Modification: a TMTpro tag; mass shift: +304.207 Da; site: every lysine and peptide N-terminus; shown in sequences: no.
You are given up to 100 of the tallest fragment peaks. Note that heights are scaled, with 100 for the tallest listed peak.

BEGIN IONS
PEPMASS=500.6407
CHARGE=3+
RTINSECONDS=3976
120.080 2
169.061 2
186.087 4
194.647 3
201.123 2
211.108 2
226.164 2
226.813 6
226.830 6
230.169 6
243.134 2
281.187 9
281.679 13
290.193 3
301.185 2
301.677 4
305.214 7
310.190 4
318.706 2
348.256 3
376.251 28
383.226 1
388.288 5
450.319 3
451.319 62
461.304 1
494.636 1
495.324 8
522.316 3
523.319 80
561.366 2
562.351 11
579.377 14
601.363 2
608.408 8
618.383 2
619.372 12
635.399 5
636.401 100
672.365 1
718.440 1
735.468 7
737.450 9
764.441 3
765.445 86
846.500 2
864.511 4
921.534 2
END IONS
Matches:
1. AFIEVGQK: 99%
PTMs: only the fixed ones; Chemical formula: C57[13C]14H116N12[15N]4O18; Theoretical neutral mass: 1498.9005 Da; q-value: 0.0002; Observed mass: 1498.900 Da; Residues the ladder does not order: none
Fragment annotation:
ion	m/z
b3+	636.401
b4+	765.445
b2+	523.319
y1+	451.319
b1+	376.251
y2+	579.377
y2-NH3++	281.679
y3-NH3+	619.372
y2-NH3+	562.351
a4+	737.450
a2+	495.324
a3+	608.408
cleaved tag	305.214
y4+	735.468
b5+	864.511
y3-NH3++	310.190
int. GQ	186.087
a1+	348.256
y2++	290.193
Imm-F	120.080
b6+	921.534
y2-H2O+	561.366
y3++	318.706
y1++	226.164
int. IE	243.134
b5-H2O+	846.500
y4-NH3+	718.440
precursor-H2O+++	494.636

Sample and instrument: The proteins had been digested by trypsin. Spectrometer: Orbitrap Fusion Lumos.